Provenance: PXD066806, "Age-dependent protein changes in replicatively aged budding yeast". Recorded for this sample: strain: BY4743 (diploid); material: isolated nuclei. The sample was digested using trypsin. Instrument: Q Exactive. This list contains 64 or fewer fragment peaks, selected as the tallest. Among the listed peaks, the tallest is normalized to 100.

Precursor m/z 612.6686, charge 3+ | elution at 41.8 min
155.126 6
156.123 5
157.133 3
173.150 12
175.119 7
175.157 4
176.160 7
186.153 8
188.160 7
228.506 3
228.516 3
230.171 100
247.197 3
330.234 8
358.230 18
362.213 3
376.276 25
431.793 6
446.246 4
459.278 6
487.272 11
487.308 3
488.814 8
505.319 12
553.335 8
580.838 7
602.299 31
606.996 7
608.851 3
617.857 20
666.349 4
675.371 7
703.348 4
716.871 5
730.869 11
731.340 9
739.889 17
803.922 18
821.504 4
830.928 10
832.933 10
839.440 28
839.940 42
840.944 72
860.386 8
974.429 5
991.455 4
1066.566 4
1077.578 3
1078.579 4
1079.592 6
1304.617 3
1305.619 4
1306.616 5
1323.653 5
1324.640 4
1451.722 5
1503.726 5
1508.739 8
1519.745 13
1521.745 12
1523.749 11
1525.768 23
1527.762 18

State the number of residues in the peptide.
9 residues in total.

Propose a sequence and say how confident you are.
1. [+229.1629]-QEDEENK[+229.1629]EK[+229.1629]: 99%

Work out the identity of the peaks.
{"intact tag": 230.171, "a(1)": 330.234, "b(1)": 358.230, "y(1)": 376.276, "y(3) 2+": 431.793, "a(2)": 459.278, "b(2)": 487.272, "y(2)-H2O": 487.308, "y(4) 2+": 488.814, "y(2)": 505.319, "y(5) 2+": 553.335, "b(3)": 602.299, "parent-NH3 3+": 606.996, "y(6)-H2O 2+": 608.851, "y(6) 2+": 617.857, "b(7) 2+": 666.349, "y(7) 2+": 675.371, "a(4)": 703.348, "b(8) 2+": 730.869, "b(4)": 731.340, "y(8) 2+": 739.889, "b(5)": 860.386, "b(6)": 974.429}

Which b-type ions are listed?
b1, b2, b3, b4, b5, b6, b7 and b8.

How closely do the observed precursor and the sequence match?
-2.3 ppm, based on a calculated m/z of 612.6700.